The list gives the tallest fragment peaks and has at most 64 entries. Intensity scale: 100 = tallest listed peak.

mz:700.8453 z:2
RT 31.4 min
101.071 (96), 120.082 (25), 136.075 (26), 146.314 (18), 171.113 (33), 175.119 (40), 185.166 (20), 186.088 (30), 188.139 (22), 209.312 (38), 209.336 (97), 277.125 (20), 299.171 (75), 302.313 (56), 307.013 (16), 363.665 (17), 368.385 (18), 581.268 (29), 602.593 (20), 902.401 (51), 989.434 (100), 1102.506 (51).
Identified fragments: 175.12 = y1 +R | 581.27 = y5 | 902.40 = y8 +GTY | 989.43 = y9 +S | 171.11 = b2 +LG | 299.17 = b3 +Q | 363.67 = y6-H2O^2+ | 186.09 = internal GQ | 101.07 = imm Q | 120.08 = imm F | 136.08 = imm Y
Likeliest peptide: LGQLSGTYSFGDR
Conf.: near certain, 99%
Monoisotopic mass: 1399.6732 Da
Precursor mass error: +2.0 ppm
Matched intensity: 58%
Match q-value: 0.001
Measured neutral mass: 1399.676 Da
Residues the ladder does not order: L1-G2, G6-Y8, S9-D12

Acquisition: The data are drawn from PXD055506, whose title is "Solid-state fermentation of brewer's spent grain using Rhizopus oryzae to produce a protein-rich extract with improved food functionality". Species listed for the study: Hordeum vulgare and Rhizopus arrhizus. Brewer's spent grain, a brewing side stream, was fermented in solid state with the edible fungus Rhizopus oryzae to make a protein-rich extract for food use. Proteomics characterised the protein composition of raw and fermented spent grain and of protein extracts made from fermented and non-fermented grain, including different fermentation times. The sample: treatment: solid-state fermentation with Rhizopus oryzae; material: brewer's spent grain. Proteolytic enzyme: trypsin. Acquisition details: instrument Q Exactive HF, fragmentation HCD.